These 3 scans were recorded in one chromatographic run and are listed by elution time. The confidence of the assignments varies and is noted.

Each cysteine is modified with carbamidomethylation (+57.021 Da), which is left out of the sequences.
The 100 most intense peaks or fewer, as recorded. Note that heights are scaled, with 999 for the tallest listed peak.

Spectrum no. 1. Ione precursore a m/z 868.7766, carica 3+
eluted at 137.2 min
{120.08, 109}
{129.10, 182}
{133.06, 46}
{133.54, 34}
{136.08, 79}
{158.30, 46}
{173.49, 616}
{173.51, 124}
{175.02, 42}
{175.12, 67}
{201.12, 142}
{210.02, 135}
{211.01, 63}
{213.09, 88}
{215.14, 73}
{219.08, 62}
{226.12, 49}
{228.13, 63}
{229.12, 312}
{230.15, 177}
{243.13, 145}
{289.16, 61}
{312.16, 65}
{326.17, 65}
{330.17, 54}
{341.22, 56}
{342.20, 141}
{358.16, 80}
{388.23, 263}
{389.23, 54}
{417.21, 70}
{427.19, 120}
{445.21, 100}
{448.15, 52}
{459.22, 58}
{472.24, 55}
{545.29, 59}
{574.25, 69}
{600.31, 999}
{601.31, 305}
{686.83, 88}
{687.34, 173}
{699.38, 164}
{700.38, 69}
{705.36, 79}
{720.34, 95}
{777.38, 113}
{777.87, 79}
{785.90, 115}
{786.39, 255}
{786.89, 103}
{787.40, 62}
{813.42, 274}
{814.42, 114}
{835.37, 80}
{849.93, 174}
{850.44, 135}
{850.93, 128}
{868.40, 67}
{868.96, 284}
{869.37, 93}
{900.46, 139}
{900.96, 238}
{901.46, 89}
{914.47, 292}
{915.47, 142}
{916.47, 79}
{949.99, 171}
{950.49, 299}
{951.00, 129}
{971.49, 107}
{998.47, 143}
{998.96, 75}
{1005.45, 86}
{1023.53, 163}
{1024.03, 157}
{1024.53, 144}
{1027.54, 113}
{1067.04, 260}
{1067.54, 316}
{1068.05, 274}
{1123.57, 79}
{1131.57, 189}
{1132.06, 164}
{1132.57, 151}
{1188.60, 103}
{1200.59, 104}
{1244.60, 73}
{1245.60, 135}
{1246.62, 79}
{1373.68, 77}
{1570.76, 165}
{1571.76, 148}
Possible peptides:
- IDLESFVTKPQTGCLTNVPDVNR with an M+1 precursor (prob. 99%)
Annotation: 600.31: y5, 1067.54: y19^2+ isotope, 229.12: b2, 601.31: y5 isotope, 950.49: y17^2+ isotope, 914.47: y8, 813.42: y7, 1068.05: y19^2+ 2nd isotope, 388.23: y3, 1067.04: y19^2+, 786.39: b7-18, 900.96: y16^2+ isotope, 1131.57: y20^2+, 230.15: int(TK), 849.93: y15^2+, 687.34: b6-18, 949.99: y17^2+, 1570.76: y14, 699.38: y6, 1132.06: y20^2+ isotope, 1023.53: y18^2+, 1024.03: y18^2+ isotope, 1132.57: y20^2+ 2nd isotope, 1571.76: y14 isotope, 243.13: int(LE), 1024.53: y18^2+ 2nd isotope, 201.12: a2, 915.47: y8 isotope, 342.20: b3, 900.46: y16^2+, 1245.60: y22^2+, 850.44: y15^2+ isotope, 951.00: y17^2+ 2nd isotope, 850.93: y15^2+ 2nd isotope, 785.90: y14^2+, 814.42: y7 isotope, 1027.54: y9, 777.38: y14-17^2+, 120.08: imm F, 901.46: y16^2+ 2nd isotope, 213.09: int(PD), 358.16: int(DLE), 705.36: b6, 916.47: y8 2nd isotope, 215.14: int(LT), 1244.60: y11, 700.38: y6 isotope, 175.12: y1, 787.40: b7-18 isotope, 289.16: y2, 389.23: y3 isotope, 330.17: int(LES), 226.12: int(PQ)

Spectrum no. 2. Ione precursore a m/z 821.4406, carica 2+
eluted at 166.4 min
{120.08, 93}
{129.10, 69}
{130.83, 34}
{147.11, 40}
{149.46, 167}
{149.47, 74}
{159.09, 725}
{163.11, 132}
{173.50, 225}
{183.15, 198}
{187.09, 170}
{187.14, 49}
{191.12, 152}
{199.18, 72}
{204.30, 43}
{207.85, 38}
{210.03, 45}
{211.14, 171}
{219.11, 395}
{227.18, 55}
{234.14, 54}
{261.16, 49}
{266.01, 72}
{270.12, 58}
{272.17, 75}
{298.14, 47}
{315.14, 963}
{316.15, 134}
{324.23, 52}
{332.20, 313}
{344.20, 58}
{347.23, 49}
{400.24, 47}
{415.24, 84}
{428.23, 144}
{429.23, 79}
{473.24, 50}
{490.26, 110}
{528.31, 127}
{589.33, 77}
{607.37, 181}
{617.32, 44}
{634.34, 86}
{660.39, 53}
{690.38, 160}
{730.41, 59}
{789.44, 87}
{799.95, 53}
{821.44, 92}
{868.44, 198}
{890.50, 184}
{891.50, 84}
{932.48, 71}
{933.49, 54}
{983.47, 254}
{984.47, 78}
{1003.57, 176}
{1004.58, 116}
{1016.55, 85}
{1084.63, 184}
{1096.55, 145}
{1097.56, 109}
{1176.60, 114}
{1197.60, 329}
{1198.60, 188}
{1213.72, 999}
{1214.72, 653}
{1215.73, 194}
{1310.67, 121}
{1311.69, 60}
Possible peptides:
- AFIITIN[+0.9840]SFGTELSK (prob. 99%)
Annotation: 219.11: b2, 1197.60: y11, 332.20: b3, 983.47: y9, 868.44: y8, 1198.60: y11 isotope, 191.12: a2, 1096.55: y10, 528.31: b5-18, 1310.67: y12, 1097.56: y10 isotope, 120.08: imm F, 821.44: precursor^2+, 634.34: y6, 984.47: y9 isotope, 129.10: y1-18, 234.14: y2, 347.23: y3, 617.32: y6-17, 147.11: y1

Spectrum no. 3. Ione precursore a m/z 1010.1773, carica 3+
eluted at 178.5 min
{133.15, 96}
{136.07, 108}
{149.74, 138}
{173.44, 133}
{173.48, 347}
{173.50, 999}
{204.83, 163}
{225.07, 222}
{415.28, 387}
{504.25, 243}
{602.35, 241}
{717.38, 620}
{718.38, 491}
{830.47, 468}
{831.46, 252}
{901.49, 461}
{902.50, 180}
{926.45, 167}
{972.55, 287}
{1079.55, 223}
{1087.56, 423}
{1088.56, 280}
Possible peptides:
- LTLSGDVGELASGDLGLDDLDAALN[+0.9840]NLEVK (prob. 55%)
Annotation: 717.38: y6, 718.38: y6 isotope, 830.47: y7, 901.49: y8, 1087.56: y10, 972.55: y9, 1088.56: y10 isotope, 602.35: y5, 902.50: y8 isotope

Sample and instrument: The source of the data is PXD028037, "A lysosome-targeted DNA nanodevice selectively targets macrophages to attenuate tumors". Material from Mus musculus was analysed. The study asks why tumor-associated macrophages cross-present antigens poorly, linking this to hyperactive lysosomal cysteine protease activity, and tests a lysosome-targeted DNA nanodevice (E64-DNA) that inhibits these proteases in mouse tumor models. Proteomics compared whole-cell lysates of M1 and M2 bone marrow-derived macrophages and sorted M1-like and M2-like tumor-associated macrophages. The peptides come from proteins digested with trypsin. Run on Orbitrap Fusion Lumos, fragmented with HCD.